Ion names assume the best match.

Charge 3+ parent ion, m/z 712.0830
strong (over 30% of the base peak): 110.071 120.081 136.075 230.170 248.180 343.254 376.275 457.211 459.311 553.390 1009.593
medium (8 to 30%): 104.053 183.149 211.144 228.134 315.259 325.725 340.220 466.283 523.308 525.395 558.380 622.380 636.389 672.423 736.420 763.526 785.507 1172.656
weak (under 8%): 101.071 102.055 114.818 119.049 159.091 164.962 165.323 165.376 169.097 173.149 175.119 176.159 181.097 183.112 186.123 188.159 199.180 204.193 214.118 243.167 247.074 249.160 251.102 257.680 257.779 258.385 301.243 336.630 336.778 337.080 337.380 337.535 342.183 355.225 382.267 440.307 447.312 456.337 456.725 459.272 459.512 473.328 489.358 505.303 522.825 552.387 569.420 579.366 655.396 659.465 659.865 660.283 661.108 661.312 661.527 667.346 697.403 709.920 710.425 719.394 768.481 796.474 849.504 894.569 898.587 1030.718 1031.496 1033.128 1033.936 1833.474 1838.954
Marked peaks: 376.275 (y1) | 523.308 (y2) | 622.380 (y3) | 736.420 (y4) | 849.504 (y5) | 343.254 (b1) | 440.307 (b2) | 553.390 (b3) | 763.526 (b5) | 894.569 (b6) | 1009.593 (b7) | 1172.656 (b8) | 459.311 (y2-CH4SO) | 505.303 (y2-H2O) | 558.380 (y3-CH4SO) | 672.423 (y4-CH4SO) | 719.394 (y4-NH3) | 785.507 (y5-CH4SO) | 898.587 (y6-CH4SO) | 315.259 (a1) | 525.395 (a3) | 342.183 (internal PLM) | 457.211 (internal PLMD) | 667.346 (internal PIPLMD) | 104.053 (imm. M) | 136.075 (imm. Y) | 230.170 (cleaved tag)
First choice: [TMT6plex]-IPIPLMDYILNVM[Oxidation]K[TMT6plex]
Probability correct: 99%
Formula: C94[13C]8H170N18[15N]2O24S2; Calculated mass: 2133.2347 Da; Error: -3.5 ppm; Explained intensity: 59%; Source protein: E3 ubiquitin-protein ligase HUWE1 (Huwe1, Q7TMY8); Protein positions: 762-775

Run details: The specimen is from Mus musculus. The sample was digested using trypsin. MS2 spectra: HCD, acquired on Q Exactive.